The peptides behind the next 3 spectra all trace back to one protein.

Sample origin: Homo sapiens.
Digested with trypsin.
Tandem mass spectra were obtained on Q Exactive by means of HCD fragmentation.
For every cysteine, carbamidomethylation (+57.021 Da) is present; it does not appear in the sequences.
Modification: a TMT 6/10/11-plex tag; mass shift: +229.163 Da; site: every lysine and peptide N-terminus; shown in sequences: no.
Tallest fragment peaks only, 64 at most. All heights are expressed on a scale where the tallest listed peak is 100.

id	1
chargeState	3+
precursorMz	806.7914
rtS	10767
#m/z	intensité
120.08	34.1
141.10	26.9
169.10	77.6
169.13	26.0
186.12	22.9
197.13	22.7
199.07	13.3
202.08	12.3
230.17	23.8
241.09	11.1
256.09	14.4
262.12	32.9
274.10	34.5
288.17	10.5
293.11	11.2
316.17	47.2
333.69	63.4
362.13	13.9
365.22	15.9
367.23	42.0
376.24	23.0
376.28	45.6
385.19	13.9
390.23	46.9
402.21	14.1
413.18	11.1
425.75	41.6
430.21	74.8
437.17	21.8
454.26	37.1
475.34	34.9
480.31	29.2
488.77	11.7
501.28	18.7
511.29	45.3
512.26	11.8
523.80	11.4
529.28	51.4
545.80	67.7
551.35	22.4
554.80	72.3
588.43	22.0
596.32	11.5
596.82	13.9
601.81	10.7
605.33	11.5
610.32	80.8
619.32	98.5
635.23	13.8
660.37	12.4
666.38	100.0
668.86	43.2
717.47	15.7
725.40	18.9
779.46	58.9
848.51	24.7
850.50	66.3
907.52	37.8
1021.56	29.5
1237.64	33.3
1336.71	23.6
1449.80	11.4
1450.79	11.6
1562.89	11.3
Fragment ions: 120.08 = F immonium | 141.10 = internal-PA-CO | 169.10 = internal-PA | 169.13 = internal-PV-CO | 197.13 = internal-PV | 202.08 = internal-NS | 230.17 = tag ion | 262.12 = internal-FN | 316.17 = internal-PAF | 333.69 = b4²⁺ | 365.22 = internal-PVPA | 367.23 = b1 | 390.23 = b5²⁺ | 425.75 = b6²⁺ | 430.21 = internal-PAFN | 454.26 = b7²⁺ | 480.31 = b2 | 511.29 = b8²⁺ | 529.28 = internal-PAFNV | 545.80 = b9-H2O²⁺ | 551.35 = b3 | 554.80 = b9²⁺ | 610.32 = b10-H2O²⁺ | 619.32 = b10²⁺ | 660.37 = y6 | 666.38 = b4 | 668.86 = b11²⁺ | 725.40 = b12²⁺ | 779.46 = b5 | 850.50 = b6 | 907.52 = b7 | 1021.56 = b8 | 1237.64 = b10 | 1336.71 = b11 | 1449.80 = b12 | 1562.89 = b13
ID: HIADLAGNSEVILPVPAFNVI, firm, 99%

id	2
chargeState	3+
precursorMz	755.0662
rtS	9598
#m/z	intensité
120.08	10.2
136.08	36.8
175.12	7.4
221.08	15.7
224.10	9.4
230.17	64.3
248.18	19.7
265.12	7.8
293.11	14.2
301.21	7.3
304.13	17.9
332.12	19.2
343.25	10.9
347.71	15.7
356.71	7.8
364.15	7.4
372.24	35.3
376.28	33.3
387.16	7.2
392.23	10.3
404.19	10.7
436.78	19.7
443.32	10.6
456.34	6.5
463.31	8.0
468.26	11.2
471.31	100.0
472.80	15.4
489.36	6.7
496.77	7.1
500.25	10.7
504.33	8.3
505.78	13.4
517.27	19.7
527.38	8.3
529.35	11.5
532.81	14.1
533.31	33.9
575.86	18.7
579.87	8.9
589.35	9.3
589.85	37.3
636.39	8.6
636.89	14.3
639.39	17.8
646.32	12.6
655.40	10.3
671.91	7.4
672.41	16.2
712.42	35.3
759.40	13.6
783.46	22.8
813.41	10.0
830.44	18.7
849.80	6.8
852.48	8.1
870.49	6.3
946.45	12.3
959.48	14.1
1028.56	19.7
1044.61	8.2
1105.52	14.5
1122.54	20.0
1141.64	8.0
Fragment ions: 136.08 = Y immonium | 230.17 = tag ion | 265.12 = internal-YE-CO | 293.11 = internal-YE | 301.21 = b1 | 364.15 = internal-YEA | 372.24 = b2 | 387.16 = y3-NH3 | 404.19 = y3 | 443.32 = a3 | 471.31 = b3 | 500.25 = y4-NH3 | 517.27 = y4 | 646.32 = y5 | 655.40 = b5 | 712.42 = b6 | 759.40 = y6 | 783.46 = b7 | 813.41 = y7-NH3 | 830.44 = y7 | 852.48 = b8-H2O | 870.49 = b8 | 959.48 = y8 | 1028.56 = b10 | 1105.52 = y9-NH3 | 1122.54 = y9 | 1141.64 = b11
ID: AAVPSGASTGIYEALELRDN, firm, 99%

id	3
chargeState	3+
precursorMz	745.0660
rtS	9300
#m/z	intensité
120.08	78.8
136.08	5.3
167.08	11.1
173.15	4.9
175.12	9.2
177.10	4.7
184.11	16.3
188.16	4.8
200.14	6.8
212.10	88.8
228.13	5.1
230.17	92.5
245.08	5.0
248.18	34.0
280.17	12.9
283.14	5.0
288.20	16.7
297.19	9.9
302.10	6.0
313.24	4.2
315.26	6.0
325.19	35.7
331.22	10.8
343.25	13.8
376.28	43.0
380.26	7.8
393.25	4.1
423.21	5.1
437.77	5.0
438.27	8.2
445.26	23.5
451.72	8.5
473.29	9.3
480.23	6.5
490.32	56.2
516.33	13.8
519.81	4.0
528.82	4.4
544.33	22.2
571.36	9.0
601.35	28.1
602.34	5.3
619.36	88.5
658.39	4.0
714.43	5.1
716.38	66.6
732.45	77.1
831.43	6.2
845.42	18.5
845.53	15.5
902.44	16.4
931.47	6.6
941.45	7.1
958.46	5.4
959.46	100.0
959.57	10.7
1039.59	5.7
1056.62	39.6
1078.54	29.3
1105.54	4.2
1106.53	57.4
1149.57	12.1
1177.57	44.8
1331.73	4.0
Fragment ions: 120.08 = F immonium | 184.11 = internal-PN-CO | 200.14 = internal-NI-CO | 212.10 = internal-PN | 228.13 = internal-NI | 230.17 = tag ion | 245.08 = internal-DE | 283.14 = internal-APN | 302.10 = internal-GDE | 325.19 = internal-PNI | 331.22 = b1 | 376.28 = y1 | 438.27 = internal-PNIL | 445.26 = b2 | 473.29 = y2-NH3 | 490.32 = y2 | 516.33 = a3 | 519.81 = y7-H2O²⁺ | 528.82 = y7²⁺ | 544.33 = b3 | 601.35 = b4 | 602.34 = y3-NH3 | 619.36 = y3 | 714.43 = y4-H2O | 716.38 = b5 | 732.45 = y4 | 845.42 = b6 | 845.53 = y5 | 902.44 = b7 | 931.47 = a8 | 941.45 = b8-H2O | 959.46 = b8 | 959.57 = y6 | 1056.62 = y7 | 1078.54 = a9 | 1106.53 = b9 | 1149.57 = a10 | 1177.57 = b10
ID: TNVGDEGGFAPNILENK, firm, 99%

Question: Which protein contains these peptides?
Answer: Alpha-enolase (ENO1, P06733).

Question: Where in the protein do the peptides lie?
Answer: AAVPSGASTGIYEALELRDN (33-52), HIADLAGNSEVILPVPAFNVI (133-153), TNVGDEGGFAPNILENK (205-221).

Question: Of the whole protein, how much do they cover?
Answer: 58 of 434 residues covered (13%).